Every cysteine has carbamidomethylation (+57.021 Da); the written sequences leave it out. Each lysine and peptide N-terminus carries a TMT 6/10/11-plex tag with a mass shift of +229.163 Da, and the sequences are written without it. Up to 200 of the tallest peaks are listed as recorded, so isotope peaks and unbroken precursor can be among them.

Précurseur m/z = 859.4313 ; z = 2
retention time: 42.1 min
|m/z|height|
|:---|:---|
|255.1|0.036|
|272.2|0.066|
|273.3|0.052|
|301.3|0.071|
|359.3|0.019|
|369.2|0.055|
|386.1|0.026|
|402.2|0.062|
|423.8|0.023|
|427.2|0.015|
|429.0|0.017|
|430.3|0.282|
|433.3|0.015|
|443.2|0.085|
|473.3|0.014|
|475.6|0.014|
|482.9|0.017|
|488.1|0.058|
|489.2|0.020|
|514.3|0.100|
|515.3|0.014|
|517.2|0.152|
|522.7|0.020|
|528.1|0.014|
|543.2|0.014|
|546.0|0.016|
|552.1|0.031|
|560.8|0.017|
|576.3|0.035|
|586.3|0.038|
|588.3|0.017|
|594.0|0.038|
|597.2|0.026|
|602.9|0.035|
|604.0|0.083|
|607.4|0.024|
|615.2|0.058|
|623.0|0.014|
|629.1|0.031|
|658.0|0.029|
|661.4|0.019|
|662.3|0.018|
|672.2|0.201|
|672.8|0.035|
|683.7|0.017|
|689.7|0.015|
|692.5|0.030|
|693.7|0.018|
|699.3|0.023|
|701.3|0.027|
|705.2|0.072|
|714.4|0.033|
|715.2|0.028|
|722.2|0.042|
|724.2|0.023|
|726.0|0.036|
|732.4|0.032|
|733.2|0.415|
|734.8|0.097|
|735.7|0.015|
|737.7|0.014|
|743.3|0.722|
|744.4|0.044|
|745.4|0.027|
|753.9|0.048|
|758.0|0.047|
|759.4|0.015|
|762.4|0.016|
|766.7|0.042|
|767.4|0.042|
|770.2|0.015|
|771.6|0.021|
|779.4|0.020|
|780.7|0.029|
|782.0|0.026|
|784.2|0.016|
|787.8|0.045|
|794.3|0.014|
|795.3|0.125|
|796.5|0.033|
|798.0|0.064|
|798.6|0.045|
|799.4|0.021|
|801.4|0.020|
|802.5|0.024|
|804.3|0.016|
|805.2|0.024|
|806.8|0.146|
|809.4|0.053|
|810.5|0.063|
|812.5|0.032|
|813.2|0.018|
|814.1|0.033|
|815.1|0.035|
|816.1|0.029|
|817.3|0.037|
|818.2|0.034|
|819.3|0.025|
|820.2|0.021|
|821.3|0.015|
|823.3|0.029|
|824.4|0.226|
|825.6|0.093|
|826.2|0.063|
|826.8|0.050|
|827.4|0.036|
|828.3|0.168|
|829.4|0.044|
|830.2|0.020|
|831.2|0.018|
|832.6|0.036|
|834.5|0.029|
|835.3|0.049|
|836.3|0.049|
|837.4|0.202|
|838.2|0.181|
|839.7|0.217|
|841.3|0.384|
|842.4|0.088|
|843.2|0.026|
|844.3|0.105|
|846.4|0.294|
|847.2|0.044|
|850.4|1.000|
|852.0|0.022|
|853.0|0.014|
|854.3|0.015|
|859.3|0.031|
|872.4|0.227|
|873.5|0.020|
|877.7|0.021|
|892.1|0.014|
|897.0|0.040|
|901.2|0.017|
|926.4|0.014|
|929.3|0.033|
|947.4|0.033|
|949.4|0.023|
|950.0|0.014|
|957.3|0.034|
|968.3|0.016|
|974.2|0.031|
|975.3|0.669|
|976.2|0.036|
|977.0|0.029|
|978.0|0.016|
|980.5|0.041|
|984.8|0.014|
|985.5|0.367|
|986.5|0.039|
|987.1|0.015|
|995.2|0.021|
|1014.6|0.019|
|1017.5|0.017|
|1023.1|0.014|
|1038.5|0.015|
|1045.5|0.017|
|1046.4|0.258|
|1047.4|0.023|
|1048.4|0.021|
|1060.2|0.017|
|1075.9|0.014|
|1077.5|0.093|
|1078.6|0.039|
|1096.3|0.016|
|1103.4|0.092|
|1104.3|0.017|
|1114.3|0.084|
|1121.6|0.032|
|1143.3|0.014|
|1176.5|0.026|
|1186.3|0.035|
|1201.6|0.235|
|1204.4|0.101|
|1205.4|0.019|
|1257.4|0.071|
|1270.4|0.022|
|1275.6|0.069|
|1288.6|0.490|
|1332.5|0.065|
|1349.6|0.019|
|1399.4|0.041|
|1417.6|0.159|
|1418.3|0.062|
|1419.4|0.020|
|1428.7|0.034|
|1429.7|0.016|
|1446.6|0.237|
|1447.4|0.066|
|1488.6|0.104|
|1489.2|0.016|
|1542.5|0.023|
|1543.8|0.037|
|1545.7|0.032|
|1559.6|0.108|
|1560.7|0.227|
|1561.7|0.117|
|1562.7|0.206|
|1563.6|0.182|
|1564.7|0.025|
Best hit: AESSELEAGTAGNPR
Confidence in the match: confident, 99%
Monoisotopic mass: 1716.8481 Da
Error: -0.1 ppm
Intensity explained: 53%
Backbone bonds with an ion: 14 of 14
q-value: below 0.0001
Taxon: Mus musculus
Stretches of unproven order: none
Annotation:
y2	272.2
b1	301.3
y3-NH3	369.2
y3	386.1
a2	402.2
b2	430.3
y4	443.2
y5	514.3
y5 isotope	515.3
b3	517.2
a4	576.3
b4-H2O	586.3
b4	604.0
y6	615.2
y7	672.2
b5	733.2
y8	743.3
y8 isotope	744.4
b6-H2O	828.3
b6-H2O isotope	829.4
b6	846.4
precursor-H2O^2+	850.4
y9	872.4
y9 isotope	873.5
b7-H2O	957.3
b7	975.3
b7 isotope	976.2
y10	985.5
y10 isotope	986.5
b8	1046.4
b8 isotope	1047.4
b9	1103.4
b9 isotope	1104.3
y11	1114.3
y12	1201.6
b10	1204.4
b10 isotope	1205.4
b11-H2O	1257.4
b11	1275.6
y13	1288.6
b12	1332.5
y14	1417.6
b13-H2O	1428.7
b13	1446.6
b13 isotope	1447.4
b14	1543.8

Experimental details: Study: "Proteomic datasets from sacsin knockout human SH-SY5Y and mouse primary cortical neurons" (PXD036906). organism=Mus musculus. The proteins had been digested by trypsin. Which fragmentation method? CID. Fragment m/z values are accurate only to about 0.5.